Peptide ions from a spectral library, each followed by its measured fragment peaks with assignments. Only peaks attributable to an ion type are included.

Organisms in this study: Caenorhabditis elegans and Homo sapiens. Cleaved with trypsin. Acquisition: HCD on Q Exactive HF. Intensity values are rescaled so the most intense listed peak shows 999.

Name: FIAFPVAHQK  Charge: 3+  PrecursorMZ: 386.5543
84.045; 58 "imm(Q-NH3)",
84.082; 118 "imm(K-NH3)",
86.097; 714 "imm(L/I)",
101.071; 26 "imm(Q)",
110.072; 156 "imm(H)",
120.081; 999 "imm(F)",
129.103; 127 "y1-H2O+",
130.086; 88 "y1-NH3+",
147.113; 126 "y1+",
157.134; 38 "internal IA-CO",
169.134; 107 "internal PV-CO",
185.129; 56 "internal IA",
191.118; 220 "internal AF-CO",
197.129; 119 "internal PV",
209.105; 53 "internal AH",
219.114; 44 "internal AF",
233.165; 285 "a2+",
257.161; 31 "y2-H2O+",
258.144; 48 "y2-NH3+",
261.161; 47 "b2+",
266.124; 40 "internal HQ",
275.171; 43 "y2+",
332.196; 46 "b3+",
337.164; 43 "internal AHQ",
340.198; 235 "y6++",
405.228; 42 "internal PVAH",
412.230; 52 "y3+",
483.268; 119 "y4+",
533.284; 30 "internal PVAHQ",
582.339; 61 "y5+",
679.390; 157 "y6+"
Confidence: confident, 99%

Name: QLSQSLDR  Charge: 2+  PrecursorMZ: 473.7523
84.045; 163 "imm(Q-NH3)",
86.097; 706 "imm(L/I)",
101.071; 255 "a1+",
112.088; 77 "imm(R-NH3)",
158.093; 67 "y1-NH3+",
173.129; 84 "internal LS-CO",
175.119; 650 "y1+",
198.088; 89 "internal SQ-H2O",
201.123; 65 "internal LS",
214.155; 493 "a2+",
216.098; 181 "internal SQ",
224.140; 226 "b2-H2O+",
225.124; 188 "b2-NH3+",
242.150; 105 "b2+",
272.134; 45 "y2-H2O+",
273.119; 85 "y2-NH3+",
290.146; 193 "y2+",
300.657; 61 "y5-H2O++",
311.172; 142 "b3-H2O+",
312.153; 85 "b3-NH3+",
329.183; 72 "b3+",
344.666; 118 "y6-NH3++",
403.229; 151 "y3+",
464.746; 761 "prec-H2O++",
490.262; 614 "y4+",
601.297; 236 "y5-NH3+",
618.325; 176 "y5+",
687.341; 69 "y6-H2O+",
705.354; 999 "y6+",
754.377; 48 "b7-H2O+",
818.443; 60 "y7+"
Confidence: confident, 99%

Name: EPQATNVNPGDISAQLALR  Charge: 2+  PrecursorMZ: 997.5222
155.081; 83 "internal PG",
175.119; 316 "y1+",
199.108; 69 "a2+",
200.103; 109 "internal QA",
201.123; 113 "internal IS",
209.091; 59 "b2-H2O+",
214.155; 58 "internal QL-CO",
216.098; 134 "internal TN",
226.118; 139 "internal PQ",
242.150; 83 "internal QL",
288.201; 63 "y2+",
297.156; 63 "internal PQA",
337.151; 659 "b3-H2O+",
359.239; 62 "y3+",
398.206; 59 "internal PQAT",
408.189; 210 "b4-H2O+",
472.328; 57 "y4+",
509.231; 147 "b5-H2O+",
611.312; 70 "internal PQATNV",
623.275; 52 "b6-H2O+",
641.290; 68 "b6+",
722.352; 185 "b7-H2O+",
740.351; 52 "b7+",
758.452; 127 "y7+",
871.537; 171 "y8+",
986.552; 52 "y9+",
1043.590; 59 "y10+",
1140.638; 999 "y11+",
1237.659; 60 "y12-NH3+",
1254.681; 679 "y12+",
1353.765; 184 "y13+",
1467.784; 197 "y14+",
1568.838; 135 "y15+"
Confidence: confident, 99%

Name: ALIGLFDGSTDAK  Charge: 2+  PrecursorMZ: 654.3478
120.081; 266 "imm(F)",
129.103; 141 "y1-H2O+",
130.087; 78 "y1-NH3+",
143.118; 123 "internal IG-CO",
147.113; 146 "y1+",
157.134; 999 "a2+",
171.113; 222 "internal IG",
185.129; 959 "b2+",
199.181; 131 "internal LI-CO",
200.140; 54 "y2-H2O+",
201.123; 263 "y2-NH3+",
218.150; 290 "y2+",
227.176; 61 "internal LI",
261.160; 41 "internal LF",
284.197; 177 "internal LIG",
298.212; 49 "b3+",
318.180; 41 "internal GLF",
327.239; 105 "a4+",
333.177; 131 "y3+",
355.234; 247 "b4+",
434.223; 151 "y4+",
521.256; 69 "y5+",
560.269; 57 "y6-H2O+",
578.279; 444 "y6+",
693.305; 332 "y7+",
822.367; 52 "y8-H2O+",
840.374; 583 "y8+",
953.466; 161 "y9+",
1010.479; 668 "y10+",
1123.570; 143 "y11+"
Confidence: confident, 99%

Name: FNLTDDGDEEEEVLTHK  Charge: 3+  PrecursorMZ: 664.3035
147.113; 504 "y1+",
234.124; 147 "a2+",
245.094; 331 "b2-NH3+",
262.119; 999 "b2+",
266.161; 175 "y2-H2O+",
284.172; 411 "y2+",
288.082; 146 "internal DDG",
385.220; 438 "y3+",
498.307; 341 "y4+",
597.379; 218 "y5+",
726.419; 150 "y6+",
855.464; 283 "y7+",
984.506; 205 "y8+",
1113.548; 145 "y9+",
1285.591; 146 "y11+"
Confidence: confident, 99%